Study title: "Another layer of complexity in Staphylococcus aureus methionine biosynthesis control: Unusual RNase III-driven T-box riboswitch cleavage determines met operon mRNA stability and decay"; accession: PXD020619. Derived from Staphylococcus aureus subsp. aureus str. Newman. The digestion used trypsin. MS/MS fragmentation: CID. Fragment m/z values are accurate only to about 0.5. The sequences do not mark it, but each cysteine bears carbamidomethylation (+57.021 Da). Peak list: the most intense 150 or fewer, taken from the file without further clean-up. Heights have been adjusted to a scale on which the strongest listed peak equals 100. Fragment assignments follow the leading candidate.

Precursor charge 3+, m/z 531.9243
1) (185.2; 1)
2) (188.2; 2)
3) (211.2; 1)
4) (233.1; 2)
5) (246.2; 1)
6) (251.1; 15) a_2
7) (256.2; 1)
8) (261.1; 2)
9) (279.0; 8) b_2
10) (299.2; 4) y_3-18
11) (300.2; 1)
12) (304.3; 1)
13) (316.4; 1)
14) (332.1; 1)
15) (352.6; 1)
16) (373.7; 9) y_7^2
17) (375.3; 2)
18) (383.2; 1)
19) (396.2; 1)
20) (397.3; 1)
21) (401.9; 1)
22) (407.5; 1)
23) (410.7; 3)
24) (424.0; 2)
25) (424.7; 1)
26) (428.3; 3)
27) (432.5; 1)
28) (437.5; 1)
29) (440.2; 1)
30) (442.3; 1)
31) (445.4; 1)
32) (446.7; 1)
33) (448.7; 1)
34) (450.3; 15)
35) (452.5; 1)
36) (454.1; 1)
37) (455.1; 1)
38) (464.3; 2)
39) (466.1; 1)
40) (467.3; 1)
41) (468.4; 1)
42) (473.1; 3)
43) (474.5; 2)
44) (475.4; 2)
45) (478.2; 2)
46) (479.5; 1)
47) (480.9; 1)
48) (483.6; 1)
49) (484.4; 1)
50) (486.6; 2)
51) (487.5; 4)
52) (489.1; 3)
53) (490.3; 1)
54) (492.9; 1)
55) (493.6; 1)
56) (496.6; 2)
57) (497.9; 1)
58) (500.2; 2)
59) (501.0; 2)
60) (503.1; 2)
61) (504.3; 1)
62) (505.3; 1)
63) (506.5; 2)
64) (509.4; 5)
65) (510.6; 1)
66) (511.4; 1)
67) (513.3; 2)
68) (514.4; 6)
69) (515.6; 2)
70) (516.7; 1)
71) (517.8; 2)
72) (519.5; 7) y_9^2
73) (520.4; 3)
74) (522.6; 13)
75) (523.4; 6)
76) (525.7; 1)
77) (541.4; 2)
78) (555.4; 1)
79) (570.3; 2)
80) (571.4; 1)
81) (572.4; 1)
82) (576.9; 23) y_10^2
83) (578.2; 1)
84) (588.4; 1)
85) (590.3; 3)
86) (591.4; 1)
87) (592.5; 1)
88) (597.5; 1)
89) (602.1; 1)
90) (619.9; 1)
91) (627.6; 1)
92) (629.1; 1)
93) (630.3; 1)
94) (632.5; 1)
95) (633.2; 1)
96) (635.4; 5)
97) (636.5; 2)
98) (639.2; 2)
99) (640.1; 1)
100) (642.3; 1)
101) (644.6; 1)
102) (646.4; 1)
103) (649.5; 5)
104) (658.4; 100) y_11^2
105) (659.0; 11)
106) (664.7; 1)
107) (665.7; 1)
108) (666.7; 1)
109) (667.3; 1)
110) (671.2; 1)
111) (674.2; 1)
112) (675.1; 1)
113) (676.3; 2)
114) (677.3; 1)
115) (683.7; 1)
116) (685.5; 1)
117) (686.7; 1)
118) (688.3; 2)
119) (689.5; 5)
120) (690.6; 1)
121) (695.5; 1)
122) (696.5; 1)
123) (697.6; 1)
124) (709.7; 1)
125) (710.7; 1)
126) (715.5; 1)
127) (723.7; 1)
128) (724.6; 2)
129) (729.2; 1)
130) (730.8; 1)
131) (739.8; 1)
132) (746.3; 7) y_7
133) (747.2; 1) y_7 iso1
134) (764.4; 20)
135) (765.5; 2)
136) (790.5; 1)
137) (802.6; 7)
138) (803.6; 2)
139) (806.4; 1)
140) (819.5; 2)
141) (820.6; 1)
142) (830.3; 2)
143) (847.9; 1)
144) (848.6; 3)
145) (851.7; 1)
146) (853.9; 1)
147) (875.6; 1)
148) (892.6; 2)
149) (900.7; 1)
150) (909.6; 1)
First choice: DYYDKYPGQFVAK (confidence 0.99)
Modifications: none
Calculated mass: 1592.7511 Da
Matched intensity: 40%
Bond coverage: 4 of 12
Observed mass: 1592.751 Da